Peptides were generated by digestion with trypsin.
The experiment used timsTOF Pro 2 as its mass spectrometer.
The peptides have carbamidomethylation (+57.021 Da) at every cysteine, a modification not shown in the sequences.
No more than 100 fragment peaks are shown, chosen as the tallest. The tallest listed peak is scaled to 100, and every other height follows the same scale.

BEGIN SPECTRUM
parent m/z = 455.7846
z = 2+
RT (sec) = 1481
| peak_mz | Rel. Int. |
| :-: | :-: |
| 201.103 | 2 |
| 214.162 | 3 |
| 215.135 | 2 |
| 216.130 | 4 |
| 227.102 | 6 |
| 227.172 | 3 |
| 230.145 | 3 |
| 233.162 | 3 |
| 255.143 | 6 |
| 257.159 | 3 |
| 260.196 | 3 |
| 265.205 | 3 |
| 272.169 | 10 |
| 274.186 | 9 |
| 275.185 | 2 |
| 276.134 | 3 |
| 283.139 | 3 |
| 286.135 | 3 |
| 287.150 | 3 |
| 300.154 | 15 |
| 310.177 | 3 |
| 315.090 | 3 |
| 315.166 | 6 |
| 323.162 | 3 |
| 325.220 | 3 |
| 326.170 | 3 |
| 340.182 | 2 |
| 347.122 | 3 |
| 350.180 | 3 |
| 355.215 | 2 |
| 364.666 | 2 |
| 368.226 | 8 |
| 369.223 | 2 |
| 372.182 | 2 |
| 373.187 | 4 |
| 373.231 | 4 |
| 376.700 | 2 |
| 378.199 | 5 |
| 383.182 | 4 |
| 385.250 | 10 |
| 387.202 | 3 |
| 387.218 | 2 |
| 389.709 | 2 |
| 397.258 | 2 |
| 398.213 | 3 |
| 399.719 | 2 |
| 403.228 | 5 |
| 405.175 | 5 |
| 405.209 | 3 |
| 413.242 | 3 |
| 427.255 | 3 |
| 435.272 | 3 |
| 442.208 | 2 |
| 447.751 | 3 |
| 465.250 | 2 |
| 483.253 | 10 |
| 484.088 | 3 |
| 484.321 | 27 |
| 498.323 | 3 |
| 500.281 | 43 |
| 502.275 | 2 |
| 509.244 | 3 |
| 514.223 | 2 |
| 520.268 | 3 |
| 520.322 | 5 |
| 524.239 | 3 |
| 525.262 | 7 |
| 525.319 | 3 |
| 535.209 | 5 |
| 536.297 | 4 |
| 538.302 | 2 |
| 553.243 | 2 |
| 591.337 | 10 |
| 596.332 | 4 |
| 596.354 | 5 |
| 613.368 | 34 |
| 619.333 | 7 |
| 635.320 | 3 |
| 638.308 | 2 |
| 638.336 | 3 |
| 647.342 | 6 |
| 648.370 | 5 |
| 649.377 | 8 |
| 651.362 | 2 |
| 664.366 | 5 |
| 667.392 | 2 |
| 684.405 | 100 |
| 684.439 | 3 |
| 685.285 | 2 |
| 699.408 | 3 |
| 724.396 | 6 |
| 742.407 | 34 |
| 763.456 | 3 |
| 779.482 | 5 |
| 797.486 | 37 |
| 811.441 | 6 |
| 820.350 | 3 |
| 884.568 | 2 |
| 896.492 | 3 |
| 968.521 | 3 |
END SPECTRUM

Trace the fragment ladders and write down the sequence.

Converting the precursor at m/z 455.7846 (2+) to neutral mass gives 909.555 Da.

y series, read from the C-terminus, beginning at water plus a proton (19.018):
y2 272.169: +253.151 = tentatively P + R, order unknown
y3 385.250: +113.081 = L/I
y4 484.321: +99.071 = V
y5 613.368: +129.047 = E
y6 684.405: +71.037 = A
y7 797.486: +113.081 = L/I
Gap between the last y ion and the whole peptide (MH+): 113.08 = L/I

b series, N-terminal residue first, counted from a proton (1.007):
b2 227.172: +226.165 = tentatively L/I + L/I
b4 427.255: +200.083 = tentatively A + E, order unknown

These singly charged ions give only part of the sequence: LLAEVL<253.151>. Read L as L or I.

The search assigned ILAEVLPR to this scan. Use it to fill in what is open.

253.151 = PR (calculated 253.154)
Total: 909.565 Da calculated, 909.555 Da from the precursor.

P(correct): 99%
Identified fragments: 227.172 (b2); 255.143 (y2-17); 272.169 (y2); 300.154 (internal AEV); 368.226 (y3-17); 385.250 (y3); 427.255 (b4); 484.321 (y4); 596.332 (y5-17); 613.368 (y5); 684.405 (y6); 779.482 (y7-18); 797.486 (y7)